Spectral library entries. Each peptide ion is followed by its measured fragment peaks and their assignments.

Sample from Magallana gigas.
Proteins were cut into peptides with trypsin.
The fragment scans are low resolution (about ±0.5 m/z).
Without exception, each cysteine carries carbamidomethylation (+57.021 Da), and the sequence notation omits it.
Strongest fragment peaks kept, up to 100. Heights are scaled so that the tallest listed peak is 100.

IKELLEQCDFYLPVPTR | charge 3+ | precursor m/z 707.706
285.30 = 8 (y5++)
341.96 = 2
371.32 = 1
373.35 = 9 (y3+)
403.20 = 1
472.45 = 2
484.31 = 5 (b4+)
485.39 = 2 (b4+ isotope)
565.30 = 2
569.33 = 100 (y5+)
570.31 = 33 (y5+ isotope)
571.29 = 5
576.60 = 2
597.32 = 4 (b5+)
598.41 = 2 (b5+ isotope)
613.40 = 9
614.37 = 3
625.05 = 2
634.50 = 2
638.81 = 4 (b10++)
645.37 = 1
647.52 = 2
649.53 = 2
650.69 = 2
654.76 = 1
656.44 = 3
663.94 = 3
665.07 = 2
669.51 = 2
682.49 = 14 (y6+)
683.47 = 4 (y6+ isotope)
684.44 = 2
686.94 = 4
688.50 = 2
689.83 = 2
690.46 = 2
696.77 = 3
697.59 = 3
698.45 = 2
699.10 = 4
712.93 = 2
714.05 = 2
720.58 = 13 (b11++)
721.51 = 9
724.49 = 2
726.44 = 3 (b6+)
727.44 = 1 (b6+ isotope)
741.45 = 2
753.92 = 3 (y12-H2O++)
754.87 = 2
755.55 = 2
762.81 = 9 (y12++)
763.59 = 9
767.90 = 3 (b12-H2O++)
768.53 = 9
777.11 = 54 (b12++)
777.97 = 13
794.52 = 2
795.99 = 1
801.93 = 1
812.62 = 2
816.64 = 1
818.63 = 1
819.75 = 4
825.63 = 3 (b13++)
827.37 = 3
828.42 = 2
839.55 = 2
845.56 = 6 (y7+)
846.68 = 4 (y7+ isotope)
854.60 = 2
855.57 = 3
856.38 = 2
866.06 = 1
875.17 = 5 (b14++)
876.06 = 3
894.63 = 2
913.52 = 2
922.34 = 1
923.41 = 2 (b15++)
925.70 = 2
932.23 = 2
940.41 = 5 (y15++)
941.32 = 4
942.26 = 1
956.43 = 1
992.53 = 1
1051.40 = 2
1069.35 = 3
1070.43 = 1
1086.46 = 1
1311.56 = 4
1312.51 = 1
1424.68 = 4
1425.65 = 3
1439.76 = 3 (b11+)
1440.81 = 2 (b11+ isotope)
1552.81 = 4 (b12+)
1553.91 = 3 (b12+ isotope)
1554.78 = 2
Assignment confidence: 99%

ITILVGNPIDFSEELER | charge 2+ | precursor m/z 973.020
310.20 = 3 (b3-H2O+)
409.32 = 4
427.24 = 6
441.29 = 4 (b4+)
522.31 = 7 (b5-H2O+)
540.37 = 7 (b5+)
546.19 = 4 (y4+)
579.38 = 3 (b6-H2O+)
597.38 = 4 (b6+)
666.43 = 5
674.42 = 7
675.41 = 7
676.46 = 6
693.42 = 8 (b7-H2O+)
694.42 = 14 (b7-NH3+)
711.49 = 13 (b7+)
744.54 = 3
752.94 = 5
762.40 = 22 (y6+)
771.34 = 3
808.48 = 3 (b8+)
809.49 = 16 (y14++)
828.55 = 3
840.57 = 3
849.40 = 5
857.15 = 3
866.00 = 14 (y15++)
875.27 = 3
876.41 = 3
881.31 = 5
889.36 = 3
891.27 = 3
893.49 = 3
896.59 = 3
898.62 = 5
900.40 = 3
903.49 = 3 (b9-H2O+)
904.52 = 4 (b9-NH3+)
907.24 = 3
909.39 = 14 (y7+)
910.30 = 3 (y7+ isotope)
916.54 = 3
921.50 = 6 (b9+)
928.69 = 3
929.40 = 3
932.63 = 4
940.59 = 7
941.62 = 4
942.65 = 3
943.65 = 4
946.41 = 3
948.53 = 3
950.62 = 3
952.60 = 4
954.65 = 14
955.43 = 11
956.24 = 7
958.12 = 4
960.55 = 2
961.21 = 3
962.40 = 4
963.72 = 14 (precursor-H2O++)
1001.61 = 7
1024.42 = 20 (y8+)
1025.38 = 3 (y8+ isotope)
1036.54 = 5 (b10+)
1047.49 = 6
1064.03 = 2
1070.67 = 3
1071.64 = 3
1079.73 = 8
1088.70 = 2
1102.33 = 3
1137.56 = 5 (y9+)
1146.49 = 3
1155.70 = 4
1163.71 = 4
1164.52 = 3
1165.65 = 7 (b11-H2O+)
1166.54 = 4
1183.71 = 5 (b11+)
1189.63 = 3
1212.28 = 2
1216.61 = 4 (y10-H2O+)
1226.68 = 3
1234.53 = 100 (y10+)
1235.53 = 18 (y10+ isotope)
1236.53 = 3
1270.78 = 4 (b12+)
1314.69 = 2
1331.61 = 3 (y11-NH3+)
1348.56 = 24 (y11+)
1349.65 = 3 (y11+ isotope)
1358.74 = 3
1387.40 = 3
1405.59 = 70 (y12+)
1406.56 = 13 (y12+ isotope)
1504.67 = 16 (y13+)
1505.68 = 3 (y13+ isotope)
1770.93 = 3 (b16+)
Assignment confidence: 99%

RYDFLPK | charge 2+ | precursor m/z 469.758
147.15 = 2
209.13 = 2
226.22 = 11 (y2-H2O+)
227.20 = 3
235.20 = 1
244.21 = 33 (y2+)
245.24 = 4
267.63 = 1
294.91 = 2
308.83 = 8
325.82 = 2
330.38 = 4
336.70 = 1
344.31 = 15
357.40 = 2
361.35 = 4
368.33 = 3
371.10 = 1
379.89 = 8
381.80 = 6
389.92 = 1
391.05 = 2
393.45 = 1
394.41 = 1
410.22 = 2
415.71 = 1
429.04 = 1
434.32 = 1
435.29 = 32 (b3+)
436.39 = 8 (b3+ isotope)
437.52 = 2
440.38 = 2
442.59 = 1
443.82 = 1
445.85 = 6
447.31 = 2
448.62 = 2
451.39 = 3
452.30 = 5
453.57 = 2
457.60 = 3
458.55 = 2
460.02 = 7
461.12 = 13 (precursor-H2O++)
461.88 = 3
463.27 = 9
464.32 = 2
504.35 = 22 (y4+)
505.31 = 4 (y4+ isotope)
515.18 = 2
516.43 = 1
517.35 = 4
519.21 = 12
520.37 = 2
523.91 = 3
534.26 = 1
540.67 = 2
542.62 = 1
543.26 = 1
555.54 = 1
557.82 = 3
560.98 = 3
571.93 = 2
573.45 = 10
580.54 = 2
581.66 = 2
582.34 = 10 (b4+)
583.30 = 3 (b4+ isotope)
588.42 = 3
589.51 = 4
590.49 = 11
591.42 = 2
593.23 = 2
598.40 = 1
599.75 = 1
600.53 = 1
604.04 = 1
619.26 = 1
630.10 = 1
631.51 = 4
647.70 = 3
648.44 = 2
650.40 = 8
651.38 = 2
655.01 = 4
667.43 = 5 (a5+)
668.46 = 2
672.42 = 1
677.46 = 2 (b5-H2O+)
678.38 = 2
679.52 = 1
680.50 = 1
687.40 = 3
695.40 = 100 (b5+)
696.38 = 37 (b5+ isotope)
697.04 = 3
721.45 = 15
722.43 = 2
810.43 = 5
811.48 = 3
Assignment confidence: 98%

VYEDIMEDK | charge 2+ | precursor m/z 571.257
218.17 = 5
235.14 = 29 (a2+)
262.21 = 4
263.16 = 24 (b2+)
321.77 = 3
331.24 = 9
391.26 = 8 (y3+)
392.24 = 8
397.39 = 3
430.31 = 6
460.32 = 3
469.88 = 4
485.92 = 32
507.29 = 6
513.54 = 3
515.54 = 9
519.52 = 3
520.64 = 5
521.56 = 9
522.19 = 17 (y4+)
523.21 = 3 (y4+ isotope)
531.31 = 3
535.55 = 6
536.27 = 3
537.18 = 3
539.19 = 3
539.98 = 7
541.12 = 7
542.09 = 5
543.20 = 3
544.37 = 8
545.09 = 10
546.10 = 6
548.16 = 10
549.07 = 3
550.10 = 6
552.44 = 10
553.45 = 13
554.36 = 3
555.49 = 3
557.11 = 6
558.46 = 12
559.51 = 7
562.01 = 58 (precursor-H2O++)
562.87 = 14
564.50 = 3
584.31 = 3
601.08 = 5
605.37 = 4
620.27 = 6 (b5+)
622.52 = 6
623.74 = 3
627.11 = 9
630.46 = 3
635.09 = 16
636.11 = 6
642.34 = 10
643.38 = 5
651.55 = 4
652.47 = 3
653.77 = 5
654.59 = 4
655.62 = 4
656.36 = 6
658.74 = 19
661.19 = 5
661.96 = 5
677.04 = 3
683.61 = 7
684.65 = 16
688.48 = 3
692.57 = 10
693.44 = 11
694.35 = 4
698.11 = 4
698.92 = 6
702.48 = 6
703.57 = 4
718.50 = 5
730.07 = 6
733.46 = 3
736.21 = 11
743.38 = 6
747.94 = 5
750.06 = 57
751.31 = 11 (b6+)
765.95 = 4
800.45 = 9
805.43 = 4
810.48 = 19
811.47 = 9
846.44 = 4
861.34 = 4 (y7-H2O+)
879.35 = 100 (y7+)
880.35 = 33
881.31 = 4
938.47 = 6
939.45 = 3
1042.38 = 11 (y8+)
1043.42 = 5 (y8+ isotope)
Assignment confidence: 99%

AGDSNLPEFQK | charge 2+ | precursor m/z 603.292
272.22 = 4
331.27 = 3
338.66 = 6
410.17 = 3
422.31 = 6 (y3+)
427.32 = 3
428.20 = 8 (b5-NH3+)
445.17 = 4 (b5+)
487.30 = 3
503.07 = 3
504.25 = 3
513.15 = 6
514.47 = 4
515.27 = 3
516.54 = 7
517.37 = 3
523.22 = 7
530.17 = 4
531.08 = 3
537.46 = 3
538.95 = 3
540.11 = 10 (b6-H2O+)
541.20 = 29 (b6-NH3+)
542.22 = 7 (b6-NH3+ isotope)
544.58 = 3
550.51 = 3
551.30 = 4 (y4+)
552.26 = 3
557.32 = 4
558.22 = 36 (b6+)
559.28 = 8 (b6+ isotope)
560.54 = 3
564.43 = 4
566.47 = 20
567.24 = 5
567.84 = 5
568.46 = 18
569.90 = 7
571.26 = 3
573.31 = 4
574.41 = 7
575.41 = 4
576.42 = 59
577.97 = 4
579.28 = 5
580.41 = 4
581.47 = 5
582.27 = 5
583.35 = 4
584.69 = 9
585.49 = 18
586.33 = 7
587.40 = 7
589.12 = 3
590.87 = 13
591.76 = 11
592.67 = 5
593.62 = 21
594.52 = 49 (precursor-H2O++)
595.40 = 8
596.59 = 4
642.43 = 4
645.73 = 3
648.34 = 100 (y5+)
649.34 = 28 (y5+ isotope)
657.18 = 3
660.84 = 4
665.40 = 3
673.94 = 3
676.27 = 15
677.40 = 6
681.34 = 3
686.25 = 4
687.64 = 9
710.37 = 15
711.36 = 3
720.32 = 6
722.53 = 6
723.52 = 3
724.37 = 3
731.51 = 3
761.42 = 17 (y6+)
762.38 = 6 (y6+ isotope)
770.74 = 4
771.52 = 6
775.44 = 4
779.43 = 5
784.41 = 5 (b8+)
797.50 = 3
826.23 = 5
835.19 = 5
856.34 = 6
875.45 = 8 (y7+)
931.33 = 4 (b9+)
932.33 = 3
945.52 = 4
962.46 = 3 (y8+)
978.40 = 4
1059.40 = 5
1131.53 = 3
Assignment confidence: 99%

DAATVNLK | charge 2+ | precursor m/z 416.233
147.07 = 1
159.10 = 4 (a2+)
175.13 = 3
187.08 = 9 (b2+)
201.11 = 1
213.10 = 2
215.19 = 2
243.17 = 2 (y2-NH3+)
258.19 = 6 (b3+)
266.31 = 1
279.61 = 1
288.27 = 1
323.27 = 1
331.62 = 3
332.34 = 1
341.28 = 1
344.58 = 2
345.28 = 1
358.50 = 1
359.27 = 5 (b4+)
372.21 = 1
374.35 = 2 (y3+)
380.05 = 1
381.29 = 3
382.36 = 1
385.48 = 2
386.50 = 1
388.31 = 1
391.12 = 2
392.12 = 1
393.03 = 1
394.07 = 2
395.50 = 1
396.18 = 1
397.42 = 3
398.42 = 13
399.31 = 4
400.56 = 3
401.48 = 6
402.36 = 1
403.99 = 6
404.97 = 3
407.24 = 100 (precursor-H2O++)
408.44 = 8
409.77 = 10
440.33 = 1
445.31 = 3
458.10 = 4
459.29 = 5
460.40 = 2
466.70 = 4
472.35 = 1
473.35 = 9 (y4+)
480.99 = 2
485.41 = 1
487.31 = 2
488.42 = 1
493.29 = 1
496.50 = 2
499.34 = 1
501.55 = 2
502.39 = 3
503.28 = 1
510.54 = 1
516.04 = 1
517.08 = 2
524.60 = 1
529.43 = 2
530.53 = 4
531.43 = 1
537.51 = 1
558.44 = 2
559.39 = 2
566.57 = 3
567.40 = 1
573.38 = 1
574.36 = 20 (y5+)
577.43 = 2
581.27 = 1
582.42 = 1
589.35 = 4
616.39 = 3
627.41 = 1
630.36 = 1
634.39 = 3
645.43 = 30 (y6+)
646.43 = 2 (y6+ isotope)
662.33 = 5
688.38 = 2
704.43 = 1
Assignment confidence: 98%